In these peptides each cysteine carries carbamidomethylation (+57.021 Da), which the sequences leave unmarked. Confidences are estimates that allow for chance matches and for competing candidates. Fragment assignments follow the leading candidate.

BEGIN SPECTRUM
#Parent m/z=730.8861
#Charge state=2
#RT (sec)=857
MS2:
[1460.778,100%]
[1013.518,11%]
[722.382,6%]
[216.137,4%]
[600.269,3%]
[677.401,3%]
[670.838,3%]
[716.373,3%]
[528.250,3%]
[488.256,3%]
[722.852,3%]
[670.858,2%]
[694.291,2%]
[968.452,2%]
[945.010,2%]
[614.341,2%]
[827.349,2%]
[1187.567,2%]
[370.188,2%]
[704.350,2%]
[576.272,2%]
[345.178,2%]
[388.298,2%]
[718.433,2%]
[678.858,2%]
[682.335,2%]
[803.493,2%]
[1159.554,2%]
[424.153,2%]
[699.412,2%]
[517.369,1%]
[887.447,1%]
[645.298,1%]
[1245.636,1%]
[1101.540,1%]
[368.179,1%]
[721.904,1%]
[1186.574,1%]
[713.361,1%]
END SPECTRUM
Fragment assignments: 388.30 (y3 +LKK); 1245.64 (y11); 216.14 (b2 +SK); 345.18 (b3 +E); 645.30 (b6 +EGN); 1186.57 (b11); 699.41 (y6-H2O); 678.86 (y12-NH3++); 528.25 (b10-H2O++); 722.38 (prec-NH3++); 1460.78 (prec)
Assignment: SKEEGNVAEELKK
Confidence: 90%
Chemical formula: C61H105N17O24; Mass error: +4.0 ppm; Share of listed intensity explained: 65%; Cleavages seen: 5 of 12; Precursor neutral mass: 1459.758 Da; Order taken from the database: S1-K2, E4-N6, V7-E10

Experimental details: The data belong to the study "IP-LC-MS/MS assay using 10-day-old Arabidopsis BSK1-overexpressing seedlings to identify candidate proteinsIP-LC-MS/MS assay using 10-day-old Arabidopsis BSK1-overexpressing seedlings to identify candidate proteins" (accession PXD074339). The analysed material came from Arabidopsis thaliana. Enzyme: trypsin. Instrument = timsTOF Pro; fragmentation = CID.